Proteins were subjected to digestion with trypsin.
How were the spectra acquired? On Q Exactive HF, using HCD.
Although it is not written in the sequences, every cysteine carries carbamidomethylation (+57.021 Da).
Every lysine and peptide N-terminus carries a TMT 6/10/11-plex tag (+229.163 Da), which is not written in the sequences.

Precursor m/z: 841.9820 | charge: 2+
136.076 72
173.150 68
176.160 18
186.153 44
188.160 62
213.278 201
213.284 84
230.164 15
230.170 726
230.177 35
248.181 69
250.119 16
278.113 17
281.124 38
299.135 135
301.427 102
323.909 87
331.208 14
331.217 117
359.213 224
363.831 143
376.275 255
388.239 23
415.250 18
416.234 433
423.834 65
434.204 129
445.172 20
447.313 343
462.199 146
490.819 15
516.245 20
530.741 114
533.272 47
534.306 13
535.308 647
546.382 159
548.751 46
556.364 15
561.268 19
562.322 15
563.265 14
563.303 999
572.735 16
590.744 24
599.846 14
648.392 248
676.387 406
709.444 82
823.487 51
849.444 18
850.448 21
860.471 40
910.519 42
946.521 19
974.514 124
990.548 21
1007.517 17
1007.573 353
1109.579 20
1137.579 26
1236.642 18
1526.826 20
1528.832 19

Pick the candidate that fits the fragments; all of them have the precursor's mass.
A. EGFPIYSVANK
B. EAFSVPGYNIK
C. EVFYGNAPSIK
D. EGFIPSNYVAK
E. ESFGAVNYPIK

EGFIPSNYVAK, labeled D. Series b and y, matched ions: 5 for A, 4 for B, 2 for C, 15 for D and 2 for E.

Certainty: 0.99
Marked peaks:
imm(Y) 136.076
tag ion 230.170
int(NY-CO) 250.119
int(NY) 278.113
int(PSN-H2O) 281.124
int(PSN) 299.135
a1 331.217
b1 359.213
y1 376.275
a2 388.239
b2 416.234
y2 447.313
int(PSNY) 462.199
a3 535.308
y3 546.382
int(PSNYV) 561.268
b3 563.303
a4 648.392
b4 676.387
y4 709.444
y5 823.487
b6 860.471
y6 910.519
a7 946.521
b7 974.514
y7-NH3 990.548
y7 1007.573
a8 1109.579
b8 1137.579
b9 1236.642